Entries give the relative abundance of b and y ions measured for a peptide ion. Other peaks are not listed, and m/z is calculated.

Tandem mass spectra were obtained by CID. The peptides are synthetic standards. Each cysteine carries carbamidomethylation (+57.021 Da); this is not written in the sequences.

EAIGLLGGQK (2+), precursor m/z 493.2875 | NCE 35
856.53 / 5 [y9], 839.46 / 20 [b9], 785.49 / 122 [y8], 711.40 / 7 [b8], 672.40 / 697 [y7], 654.38 / 17 [b7], 615.38 / 125 [y6], 597.36 / 72 [b6], 502.30 / 999 [y5], 484.28 / 331 [b5],
428.77 / 14 [y9²⁺], 393.25 / 482 [y8²⁺], 389.21 / 672 [y4], 371.19 / 33 [b4], 336.71 / 20 [y7²⁺], 332.19 / 76 [y3], 314.17 / 60 [b3], 308.19 / 3 [y6²⁺], 275.17 / 9 [y2], 201.09 / 89 [b2],
147.11 / 15 [y1]

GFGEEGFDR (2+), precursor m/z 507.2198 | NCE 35
839.32 / 44 [b8], 809.34 / 999 [y7], 752.32 / 131 [y6], 724.29 / 35 [b7], 623.28 / 570 [y5], 577.23 / 33 [b6], 520.20 / 93 [b5], 494.24 / 525 [y4], 478.71 / 73 [y8²⁺], 437.21 / 86 [y3],
405.17 / 114 [y7²⁺], 391.16 / 188 [b4], 376.66 / 9 [y6²⁺], 312.14 / 6 [y5²⁺], 290.15 / 92 [y2], 262.12 / 71 [b3], 247.62 / 1 [y4²⁺], 205.10 / 230 [b2], 175.12 / 32 [y1]

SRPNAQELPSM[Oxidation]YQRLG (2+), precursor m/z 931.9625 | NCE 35
1619.78 / 251 [y14], 1522.73 / 9 [y13], 1518.70 / 16 [b13], 1408.69 / 39 [y12], 1390.64 / 25 [b12], 1337.65 / 58 [y11], 1227.58 / 45 [b11], 1209.59 / 65 [y10], 1080.55 / 559 [y9], 1080.54 / 559 [b10],
967.47 / 364 [y8], 896.46 / 869 [b8], 894.45 / 342 [b15²⁺], 888.45 / 176 [y15²⁺], 870.41 / 153 [y7], 837.90 / 730 [b14²⁺], 810.40 / 129 [y14²⁺], 783.38 / 999 [y6], 783.37 / 999 [b7], 695.82 / 51 [b12²⁺],
669.33 / 45 [y11²⁺], 654.33 / 132 [b6], 636.35 / 130 [y5], 614.29 / 43 [b11²⁺], 605.30 / 114 [y10²⁺], 526.27 / 81 [b5], 497.26 / 8 [b9²⁺], 484.24 / 23 [y8²⁺], 473.28 / 53 [y4], 455.24 / 56 [b4],
345.22 / 63 [y3], 341.19 / 12 [b3]

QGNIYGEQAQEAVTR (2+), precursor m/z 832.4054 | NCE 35
1489.69 / 27 [b14], 1478.72 / 18 [y13], 1388.64 / 99 [b13], 1364.68 / 53 [y12], 1289.58 / 43 [b12], 1251.60 / 639 [y11], 1218.54 / 57 [b11], 1089.50 / 379 [b10], 1088.53 / 999 [y10], 1031.51 / 144 [y9],
961.44 / 43 [b9], 902.47 / 293 [y8], 890.40 / 44 [b8], 774.41 / 418 [y7], 768.38 / 150 [y14²⁺], 762.34 / 50 [b7], 739.87 / 76 [y13²⁺], 703.37 / 208 [y6], 682.84 / 33 [y12²⁺], 633.30 / 34 [b6],
626.30 / 110 [y11²⁺], 576.28 / 164 [b5], 575.31 / 227 [y5], 544.77 / 14 [y10²⁺], 516.26 / 12 [y9²⁺], 446.27 / 187 [y4], 413.21 / 97 [b4], 375.24 / 96 [y3], 300.13 / 61 [b3], 276.17 / 151 [y2]

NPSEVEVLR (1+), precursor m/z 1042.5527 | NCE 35
928.51 / 213 [y8], 868.44 / 127 [b8], 831.46 / 999 [y7], 755.36 / 243 [b7], 744.43 / 122 [y6], 656.29 / 226 [b6], 615.38 / 629 [y5], 527.25 / 97 [b5], 516.31 / 52 [y4], 428.18 / 44 [b4],
387.27 / 249 [y3], 299.14 / 3 [b3]

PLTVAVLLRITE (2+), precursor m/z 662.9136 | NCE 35
1227.77 / 11 [y11], 1177.77 / 87 [b11], 1114.68 / 207 [y10], 1076.72 / 670 [b10], 1013.64 / 128 [y9], 963.63 / 378 [b9], 914.57 / 373 [y8], 843.53 / 368 [y7], 807.53 / 250 [b8], 744.46 / 373 [y6],
694.45 / 215 [b7], 631.38 / 480 [y5], 614.39 / 14 [y11²⁺], 589.39 / 999 [b11²⁺], 581.37 / 264 [b6], 538.86 / 287 [b10²⁺], 518.29 / 517 [y4], 507.32 / 4 [y9²⁺], 482.32 / 519 [b9²⁺], 482.30 / 519 [b5],
457.79 / 3 [y8²⁺], 422.27 / 1 [y7²⁺], 411.26 / 77 [b4], 362.19 / 100 [y3], 312.19 / 79 [b3], 249.11 / 221 [y2], 211.14 / 44 [b2]

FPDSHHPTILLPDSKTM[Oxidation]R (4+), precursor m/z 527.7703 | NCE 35
1258.66 / 7 [b11], 1145.57 / 11 [b10], 1076.58 / 1 [y9], 1032.49 / 6 [b9], 963.49 / 5 [y8], 932.47 / 2 [y16²⁺], 874.96 / 1 [y15²⁺], 850.41 / 37 [y7], 843.44 / 13 [b15²⁺], 831.44 / 3 [y14²⁺],
818.36 / 3 [b7], 779.39 / 13 [b14²⁺], 762.91 / 27 [y13²⁺], 753.36 / 15 [y6], 735.87 / 651 [b13²⁺], 721.31 / 127 [b6], 694.38 / 121 [y12²⁺], 678.36 / 33 [b12²⁺], 645.86 / 40 [y11²⁺], 645.32 / 40 [b17³⁺],
638.33 / 23 [y5], 629.83 / 213 [b11²⁺], 621.98 / 293 [y16³⁺], 596.31 / 19 [b16³⁺], 595.33 / 80 [y10²⁺], 584.25 / 65 [b5], 583.64 / 83 [y15³⁺], 573.29 / 111 [b10²⁺], 562.63 / 18 [b15³⁺], 554.63 / 15 [y14³⁺],
551.30 / 20 [y4], 538.79 / 26 [y9²⁺], 516.75 / 87 [b9²⁺], 508.94 / 426 [y13³⁺], 482.25 / 47 [y8²⁺], 463.26 / 360 [y12³⁺], 460.21 / 30 [b8²⁺], 452.58 / 22 [b12³⁺], 447.19 / 17 [b4], 425.71 / 93 [y7²⁺],
423.20 / 126 [y3], 420.22 / 11 [b11³⁺], 409.68 / 11 [b7²⁺], 397.23 / 16 [y10³⁺], 382.53 / 15 [b10³⁺], 361.16 / 64 [b6²⁺], 360.16 / 35 [b3], 344.83 / 11 [b9³⁺], 322.15 / 16 [y2], 319.67 / 999 [y5²⁺],
307.14 / 3 [b8³⁺], 292.63 / 7 [b5²⁺], 284.14 / 16 [y7³⁺], 276.15 / 18 [y4²⁺], 273.46 / 10 [b7³⁺], 245.13 / 27 [b2], 241.11 / 5 [b6³⁺], 213.45 / 31 [y5³⁺], 212.10 / 8 [y3²⁺], 184.44 / 1 [y4³⁺],
175.12 / 17 [y1]

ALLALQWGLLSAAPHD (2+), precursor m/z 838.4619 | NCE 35
1491.80 / 2 [y14], 1405.82 / 3 [b14], 1378.71 / 19 [y13], 1308.77 / 547 [b13], 1307.67 / 59 [y12], 1237.73 / 999 [b12], 1194.59 / 139 [y11], 1166.69 / 536 [b11], 1079.66 / 519 [b10], 1066.53 / 398 [y10],
966.58 / 234 [b9], 880.45 / 439 [y9], 853.49 / 73 [b8], 823.43 / 125 [y8], 802.94 / 33 [y15²⁺], 796.47 / 314 [b7], 771.94 / 65 [b15²⁺], 746.40 / 73 [y14²⁺], 710.35 / 261 [y7], 654.34 / 28 [y12²⁺],
610.39 / 141 [b6], 597.26 / 564 [y6], 510.23 / 515 [y5], 482.33 / 104 [b5], 439.19 / 755 [y4], 412.22 / 4 [y8²⁺], 369.25 / 123 [b4], 368.16 / 426 [y3], 298.21 / 24 [b3], 271.10 / 269 [y2]

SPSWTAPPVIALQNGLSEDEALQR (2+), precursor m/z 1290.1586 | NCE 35
1963.98 / 27 [b19], 1950.03 / 999 [y18], 1852.98 / 79 [y17], 1848.95 / 10 [b18], 1755.92 / 36 [y16], 1719.91 / 22 [b17], 1656.86 / 383 [y15], 1632.87 / 89 [b16], 1543.77 / 729 [y14], 1519.79 / 30 [b15],
1472.73 / 339 [y13], 1462.77 / 45 [b14], 1359.65 / 226 [y12], 1348.73 / 91 [b13], 1246.64 / 178 [y23²⁺], 1231.59 / 471 [y11], 1220.67 / 131 [b12], 1117.55 / 381 [y10], 1107.58 / 134 [b11], 1061.56 / 76 [y20²⁺],
1060.53 / 91 [y9], 1036.55 / 319 [b10], 1011.04 / 63 [y19²⁺], 947.44 / 482 [y8], 923.46 / 181 [b9], 878.47 / 55 [y16²⁺], 860.41 / 134 [y7], 828.93 / 24 [y15²⁺], 824.39 / 29 [b8], 772.39 / 47 [y14²⁺],
731.37 / 177 [y6], 727.34 / 52 [b7], 680.33 / 16 [y12²⁺], 630.29 / 380 [b6], 616.34 / 271 [y5], 559.25 / 67 [b5], 487.30 / 95 [y4], 458.20 / 32 [b4], 416.26 / 49 [y3]

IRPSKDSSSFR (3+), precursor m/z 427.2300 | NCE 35
1010.49 / 1 [y9], 958.50 / 1 [b9], 913.44 / 6 [y8], 871.46 / 1 [b8], 826.41 / 9 [y7], 784.43 / 4 [b7], 698.31 / 416 [y6], 697.40 / 63 [b6], 583.28 / 913 [y5], 582.37 / 375 [b5],
553.29 / 40 [b10²⁺], 505.75 / 201 [y9²⁺], 496.25 / 593 [y4], 479.75 / 31 [b9²⁺], 457.22 / 20 [y8²⁺], 454.28 / 209 [b4], 436.24 / 73 [b8²⁺], 413.71 / 40 [y7²⁺], 367.25 / 10 [b3], 349.66 / 999 [y6²⁺],
349.20 / 28 [b6²⁺], 292.15 / 81 [y5²⁺], 291.69 / 8 [b5²⁺], 248.63 / 3 [y4²⁺], 227.64 / 17 [b4²⁺], 161.60 / 1 [y2²⁺], 135.60 / 1 [b2²⁺]

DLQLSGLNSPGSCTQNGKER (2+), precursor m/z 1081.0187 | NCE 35
1986.92 / 73 [b19], 1804.86 / 83 [y17], 1691.78 / 99 [y16], 1604.74 / 171 [y15], 1558.72 / 20 [b15], 1547.72 / 63 [y14], 1434.64 / 341 [y13], 1329.61 / 16 [b13], 1320.60 / 380 [y12], 1233.56 / 999 [y11],
1169.58 / 4 [b12], 1136.51 / 142 [y10], 1025.53 / 31 [b10], 1023.51 / 419 [y19²⁺], 993.96 / 33 [b19²⁺], 992.46 / 210 [y8], 966.96 / 259 [y18²⁺], 929.44 / 61 [b18²⁺], 928.47 / 196 [b9], 846.39 / 83 [y16²⁺],
841.44 / 72 [b8], 832.43 / 71 [y7], 802.88 / 100 [y15²⁺], 774.37 / 23 [y14²⁺], 731.38 / 89 [y6], 727.40 / 107 [b7], 660.80 / 14 [y12²⁺], 617.29 / 99 [y11²⁺], 614.31 / 69 [b6], 603.32 / 99 [y5],
568.76 / 18 [y10²⁺], 557.29 / 38 [b5], 489.28 / 19 [y4], 470.26 / 65 [b4], 432.26 / 5 [y3], 357.18 / 76 [b3], 304.16 / 18 [y2]